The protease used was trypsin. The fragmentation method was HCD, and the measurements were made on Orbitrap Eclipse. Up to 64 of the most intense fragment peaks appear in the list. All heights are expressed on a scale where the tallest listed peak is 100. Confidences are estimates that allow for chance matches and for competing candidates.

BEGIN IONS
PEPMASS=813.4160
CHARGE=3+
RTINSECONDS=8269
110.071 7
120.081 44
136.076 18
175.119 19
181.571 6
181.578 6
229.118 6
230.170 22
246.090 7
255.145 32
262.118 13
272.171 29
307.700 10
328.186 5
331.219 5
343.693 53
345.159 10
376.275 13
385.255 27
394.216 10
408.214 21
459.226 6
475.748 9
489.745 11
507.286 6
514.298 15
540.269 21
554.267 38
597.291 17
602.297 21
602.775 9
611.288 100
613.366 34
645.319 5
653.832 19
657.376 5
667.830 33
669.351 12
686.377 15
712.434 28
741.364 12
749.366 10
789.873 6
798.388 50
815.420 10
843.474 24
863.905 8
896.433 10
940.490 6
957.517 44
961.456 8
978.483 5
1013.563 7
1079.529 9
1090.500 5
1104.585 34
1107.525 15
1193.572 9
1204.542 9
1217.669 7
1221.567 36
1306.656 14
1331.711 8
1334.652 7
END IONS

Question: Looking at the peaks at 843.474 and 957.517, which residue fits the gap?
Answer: The two peaks differ by 114.043; this matches asparagine (N), residue mass 114.043.

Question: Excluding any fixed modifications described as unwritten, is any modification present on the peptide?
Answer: Yes. The peptide carries the following: a TMT 6/10/11-plex tag on the N-terminus.

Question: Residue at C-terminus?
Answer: It is arginine (R).

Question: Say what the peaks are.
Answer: b8^2 611.288, b4^2 343.693, b11^2 798.388, F immonium 120.081, y8 957.517, b7^2 554.267, b8 1221.567, y9 1104.585, y5 613.366, b9^2 667.830, y2-NH3 255.145, y2 272.171, y6 712.434, y3 385.255, y7 843.474, tag ion 230.170, b5^2 408.214, y1 175.119, Y immonium 136.076, b7 1107.525, y4 514.298, b4 686.377, a9 1306.656, internal FN 262.118, b4-NH3 669.351, b10^2 741.364, b6^2 489.745, internal NMV 345.159, b5 815.420, b8-NH3^2 602.775, b8-NH3 1204.542, a7 1079.529, a8 1193.572, y11 1331.711, b12^2 863.905, b6-NH3 961.456, y10 1217.669, internal NM 246.090, b9 1334.652, b11-NH3^2 789.873, internal VE 229.118, y8-NH3 940.490, internal MVVE 459.226, b7-NH3 1090.500, b6 978.483, internal VVE 328.186

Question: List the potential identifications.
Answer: (tmt)-ARNDEYENLFNMVVEIPR 99%

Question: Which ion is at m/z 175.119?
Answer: m/z 175.119 is y1: the last residue (R), charge 1+.

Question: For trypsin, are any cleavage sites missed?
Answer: After R2; 1 in total.

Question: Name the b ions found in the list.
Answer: b4, b5, b6, b7, b8, b9, b10, b11 and b12.

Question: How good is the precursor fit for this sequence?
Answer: Taking 813.4160 as the calculated m/z, the error equals 0.0 ppm.